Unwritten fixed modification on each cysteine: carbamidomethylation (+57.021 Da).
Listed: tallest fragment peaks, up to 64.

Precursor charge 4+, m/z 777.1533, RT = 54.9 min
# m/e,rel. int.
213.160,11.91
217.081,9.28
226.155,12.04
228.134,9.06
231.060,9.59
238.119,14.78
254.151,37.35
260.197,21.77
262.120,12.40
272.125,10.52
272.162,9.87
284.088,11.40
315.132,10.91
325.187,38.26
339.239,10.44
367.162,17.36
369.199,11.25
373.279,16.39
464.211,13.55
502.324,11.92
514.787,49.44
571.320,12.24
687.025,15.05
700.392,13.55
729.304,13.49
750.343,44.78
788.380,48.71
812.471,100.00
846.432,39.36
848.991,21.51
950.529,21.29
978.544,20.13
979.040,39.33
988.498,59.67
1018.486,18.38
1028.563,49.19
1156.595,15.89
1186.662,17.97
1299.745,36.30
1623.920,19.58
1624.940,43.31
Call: YGKDATNVGDEGGFAPNILENKEALELLK
Estimated probability: 90%
Not ruled out: none
Mods: none
Error: +5.6 ppm
Share of listed intensity explained: 42%
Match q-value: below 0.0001
Protein: Alpha-enolase (Eno1, P17182)
Residues: 200-228
Protein's organism: Mus musculus
Order taken from the database: Y1-D4, A5-N7, V8-E11, G12-A15, P16-I18, E20-L25, L28-K29
Peak identities: y2+ at 260.197; y3+ at 373.279; y4+ at 502.324; y10+ at 1186.662; y11+ at 1299.745; y14+ at 1623.920; y14++ at 812.471; y18++ at 978.544; b4+ at 464.211; b7+ at 750.343; b7-NH3++ at 367.162; internal GGF at 262.120; internal VGD at 272.125; internal PNI at 325.187; y18++ iso1 at 979.040

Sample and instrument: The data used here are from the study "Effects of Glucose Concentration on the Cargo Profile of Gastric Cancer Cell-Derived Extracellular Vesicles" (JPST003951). Source species: Mus musculus. Sample conditions: strain: GAN-KP gastric cancer cells; material: extracellular vesicles from conditioned medium. The protease here was trypsin. The instrument was Q Exactive.